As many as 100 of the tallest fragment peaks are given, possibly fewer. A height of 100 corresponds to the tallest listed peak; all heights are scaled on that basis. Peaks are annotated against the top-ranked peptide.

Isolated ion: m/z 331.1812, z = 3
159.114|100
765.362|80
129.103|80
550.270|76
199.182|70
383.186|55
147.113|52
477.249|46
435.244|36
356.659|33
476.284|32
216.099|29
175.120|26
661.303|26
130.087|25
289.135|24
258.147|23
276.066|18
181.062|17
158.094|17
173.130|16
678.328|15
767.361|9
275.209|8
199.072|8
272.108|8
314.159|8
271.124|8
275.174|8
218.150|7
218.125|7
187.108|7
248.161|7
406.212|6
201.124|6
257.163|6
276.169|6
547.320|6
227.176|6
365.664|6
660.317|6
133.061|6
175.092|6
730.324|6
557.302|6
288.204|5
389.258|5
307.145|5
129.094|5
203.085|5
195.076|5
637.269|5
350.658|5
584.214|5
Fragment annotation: y1 +K at 147.113, y2 +K at 275.209, y3 +C(+57.02) at 435.244, y3^2 at 218.125, y4 +D at 550.270, y5 +Q at 678.328, y6 +S at 765.362, y6^2 at 383.186, b2 +LI at 227.176, b5 +SQD at 557.302, y1-H2O at 129.103, y1-NH3 at 130.087, y5-H2O at 660.317, y5-NH3 at 661.303, a2 at 199.182, int(IS-CO) at 173.130, int(IS) at 201.124, int(SQ) at 216.099, int(DC(+57.02)) at 276.066, int(C(+57.02)K) at 289.135
First choice: LISQDC(+57.02)KK (confidence 99%)
Elemental formula: C41H74N12O14S | Mass error: +5.0 ppm | Cleavages seen: 6 of 7 | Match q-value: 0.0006 | Measured neutral mass: 990.522 Da | Order not fixed by the main ion series: none

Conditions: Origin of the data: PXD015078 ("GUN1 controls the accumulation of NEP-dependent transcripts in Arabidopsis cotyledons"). Species of origin: Arabidopsis thaliana. The sample: strain: Col-0; genotype: wild type; material: seedlings (cotyledons); treatment: lincomycin; time: 6 days after sowing; extract: soluble protein fraction. Proteins were proteolysed with trypsin. The mass spectrometer was Q Exactive.